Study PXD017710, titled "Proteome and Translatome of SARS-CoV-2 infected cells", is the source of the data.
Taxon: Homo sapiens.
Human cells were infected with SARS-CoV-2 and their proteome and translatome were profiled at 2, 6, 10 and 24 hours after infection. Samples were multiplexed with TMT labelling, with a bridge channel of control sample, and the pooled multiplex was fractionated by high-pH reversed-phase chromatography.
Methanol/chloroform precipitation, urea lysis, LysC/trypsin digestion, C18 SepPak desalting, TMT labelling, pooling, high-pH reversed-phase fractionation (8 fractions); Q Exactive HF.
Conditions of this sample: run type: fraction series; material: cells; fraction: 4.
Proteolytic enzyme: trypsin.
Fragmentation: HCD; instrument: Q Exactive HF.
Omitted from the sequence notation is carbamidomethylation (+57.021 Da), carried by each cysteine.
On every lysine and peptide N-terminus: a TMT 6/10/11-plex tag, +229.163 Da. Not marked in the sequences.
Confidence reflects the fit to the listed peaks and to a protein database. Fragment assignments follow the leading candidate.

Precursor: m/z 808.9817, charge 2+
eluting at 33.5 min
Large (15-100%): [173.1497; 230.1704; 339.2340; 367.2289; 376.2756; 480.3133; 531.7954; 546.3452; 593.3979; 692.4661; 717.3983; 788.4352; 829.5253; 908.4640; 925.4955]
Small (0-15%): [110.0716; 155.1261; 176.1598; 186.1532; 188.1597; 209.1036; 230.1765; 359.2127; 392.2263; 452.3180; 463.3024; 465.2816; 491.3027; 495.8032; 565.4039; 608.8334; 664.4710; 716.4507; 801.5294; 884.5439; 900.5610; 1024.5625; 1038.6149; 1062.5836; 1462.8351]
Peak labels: 110.07 = immonium H, 209.10 = internal-HA, 230.17 = intact tag, 339.23 = a1, 367.23 = b1, 376.28 = y1, 452.32 = a2, 463.30 = internal-LLVH, 480.31 = b2, 491.30 = y2, 565.40 = a3, 593.40 = b3, 664.47 = a4, 692.47 = b4, 717.40 = y4, 788.44 = y5, 801.53 = a5, 829.53 = b5, 900.56 = b6, 908.46 = y6-17, 925.50 = y6, 1024.56 = y7
Peptide call: HLLVHAPEDK
Probability: 0.99
PTMs: only the fixed ones
Theoretical neutral mass: 1615.9452 Da
Organism: Homo sapiens
Residues the ladder does not order: P7-E8